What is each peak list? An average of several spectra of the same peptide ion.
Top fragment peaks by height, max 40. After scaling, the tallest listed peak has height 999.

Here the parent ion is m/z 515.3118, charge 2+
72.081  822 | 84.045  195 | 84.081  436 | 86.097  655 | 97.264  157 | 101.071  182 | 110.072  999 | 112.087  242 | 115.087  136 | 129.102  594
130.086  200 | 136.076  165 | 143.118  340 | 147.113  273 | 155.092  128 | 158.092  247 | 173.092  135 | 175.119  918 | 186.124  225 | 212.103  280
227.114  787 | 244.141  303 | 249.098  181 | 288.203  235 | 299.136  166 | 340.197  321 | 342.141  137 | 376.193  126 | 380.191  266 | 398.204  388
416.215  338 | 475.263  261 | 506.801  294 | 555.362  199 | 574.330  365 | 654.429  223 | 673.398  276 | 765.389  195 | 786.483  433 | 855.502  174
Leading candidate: SRLVVVSNR
Confidence: confident, 99%
Modified residues: none | Chemical formula: C43H80N16O13 | Intensity explained: 51% | Bond coverage: 6 of 8 | Source protein: Trehalose-6-phosphate synthase (otsA, P31677) | Stretches of unproven order: S1-R2, S7-N8
Fragment assignments:
72.081  822 [immonium V] | 84.045  195 [n/a] | 84.081  436 [n/a] | 86.097  655 [immonium L/I] | 97.264  157 [n/a] | 101.071  182 [n/a] | 110.072  999 [n/a] | 112.087  242 [immonium R-NH3] | 115.087  136 [n/a] | 129.102  594 [n/a]
130.086  200 [n/a] | 136.076  165 [n/a] | 143.118  340 [n/a] | 147.113  273 [n/a] | 155.092  128 [n/a] | 158.092  247 [y(1)-NH3] | 173.092  135 [n/a] | 175.119  918 [y(1)] | 186.124  225 [n/a] | 212.103  280 [n/a]
227.114  787 [b(2)-NH3] | 244.141  303 [b(2)] | 249.098  181 [n/a] | 288.203  235 [n/a] | 299.136  166 [n/a] | 340.197  321 [b(3)-NH3] | 342.141  137 [n/a] | 376.193  126 [y(3)] | 380.191  266 [n/a] | 398.204  388 [n/a]
416.215  338 [n/a] | 475.263  261 [y(4)] | 506.801  294 [p-NH3++] | 555.362  199 [b(5)] | 574.330  365 [y(5)] | 654.429  223 [b(6)] | 673.398  276 [y(6)] | 765.389  195 [n/a] | 786.483  433 [y(7)] | 855.502  174 [b(8)]

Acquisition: organism=Escherichia coli. Dissociation method: HCD.